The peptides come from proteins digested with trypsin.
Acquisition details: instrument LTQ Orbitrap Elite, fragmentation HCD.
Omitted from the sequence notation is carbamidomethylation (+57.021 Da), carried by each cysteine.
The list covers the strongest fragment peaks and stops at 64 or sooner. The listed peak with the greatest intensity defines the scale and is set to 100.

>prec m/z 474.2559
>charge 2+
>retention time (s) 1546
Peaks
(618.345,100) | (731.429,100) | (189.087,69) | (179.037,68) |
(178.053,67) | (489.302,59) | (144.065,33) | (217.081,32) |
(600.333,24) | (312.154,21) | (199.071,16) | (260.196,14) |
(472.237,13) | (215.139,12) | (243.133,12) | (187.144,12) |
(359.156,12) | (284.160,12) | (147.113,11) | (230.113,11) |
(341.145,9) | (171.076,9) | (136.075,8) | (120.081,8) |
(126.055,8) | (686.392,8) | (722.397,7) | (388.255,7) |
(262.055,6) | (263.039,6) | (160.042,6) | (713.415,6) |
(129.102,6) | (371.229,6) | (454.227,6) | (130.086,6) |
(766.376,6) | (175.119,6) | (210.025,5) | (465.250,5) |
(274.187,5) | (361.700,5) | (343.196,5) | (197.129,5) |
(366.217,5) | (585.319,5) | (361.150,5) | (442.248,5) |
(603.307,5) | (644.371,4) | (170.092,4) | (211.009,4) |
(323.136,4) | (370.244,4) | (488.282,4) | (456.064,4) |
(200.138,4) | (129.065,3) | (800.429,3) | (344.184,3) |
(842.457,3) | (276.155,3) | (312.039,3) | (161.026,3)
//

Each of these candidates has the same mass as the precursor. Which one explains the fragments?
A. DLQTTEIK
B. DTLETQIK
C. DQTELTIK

Choice B, DTLETQIK. Matched b and y ion counts: 2 for A, 8 for B and 2 for C.

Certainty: secure, 99%
Fragment assignments:
129.10	y1-18
130.09	y1-17
147.11	y1
187.14	int. TL-28
189.09	a2
197.13	int. TL-18
199.07	b2-18
215.14	int. TL
217.08	b2
230.11	int. TQ
243.13	int. LE
260.20	y2
312.15	b3-18
341.15	int. ETQ-18
343.20	int. TQI
359.16	int. ETQ
366.22	y6^2
370.24	y3-18
371.23	y3-17
388.26	y3
465.25	prec-18^2
472.24	int. LETQ
489.30	y4
600.33	y5-18
618.35	y5
713.42	y6-18
731.43	y6